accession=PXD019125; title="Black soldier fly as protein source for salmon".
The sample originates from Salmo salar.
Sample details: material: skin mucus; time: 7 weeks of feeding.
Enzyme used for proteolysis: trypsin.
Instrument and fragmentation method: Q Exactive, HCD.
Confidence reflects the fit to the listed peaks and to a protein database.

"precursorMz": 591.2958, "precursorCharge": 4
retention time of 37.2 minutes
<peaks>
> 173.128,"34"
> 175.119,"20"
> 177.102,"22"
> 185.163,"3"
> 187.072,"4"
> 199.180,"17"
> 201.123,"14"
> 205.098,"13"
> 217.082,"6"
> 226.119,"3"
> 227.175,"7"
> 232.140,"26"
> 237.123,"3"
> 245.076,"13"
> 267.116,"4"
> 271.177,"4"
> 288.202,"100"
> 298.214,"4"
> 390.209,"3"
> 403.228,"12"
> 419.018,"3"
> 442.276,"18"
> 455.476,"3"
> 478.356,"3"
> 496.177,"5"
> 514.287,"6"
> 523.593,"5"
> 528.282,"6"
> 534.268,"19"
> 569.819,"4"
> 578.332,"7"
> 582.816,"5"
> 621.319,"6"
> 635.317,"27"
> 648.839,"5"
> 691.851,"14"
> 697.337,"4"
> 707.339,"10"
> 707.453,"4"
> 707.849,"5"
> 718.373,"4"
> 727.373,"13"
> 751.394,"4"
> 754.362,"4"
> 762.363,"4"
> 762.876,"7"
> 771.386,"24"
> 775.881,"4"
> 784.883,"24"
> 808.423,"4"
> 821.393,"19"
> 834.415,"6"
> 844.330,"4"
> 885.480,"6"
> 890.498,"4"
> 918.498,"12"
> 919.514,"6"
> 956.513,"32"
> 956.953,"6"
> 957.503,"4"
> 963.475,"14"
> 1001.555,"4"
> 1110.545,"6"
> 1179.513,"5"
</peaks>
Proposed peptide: KFSVIRDSLHADGDWTMDIR [0.90]
Elemental formula: C103H160N30O32S; Theoretical neutral mass: 2361.1536 Da; Mass error: +0.2 ppm; Explained intensity: 34%; Measured neutral mass: 2361.154 Da; Order not shown by the fragments: K1-H10, A11-D14
Assigned peaks:
175.119 → y1
288.202 → y2
403.228 → y3
534.268 → y4
635.317 → y5
821.393 → y6
1179.513 → y10
771.386 → b14^2
271.177 → y2-17
762.876 → b14-17^2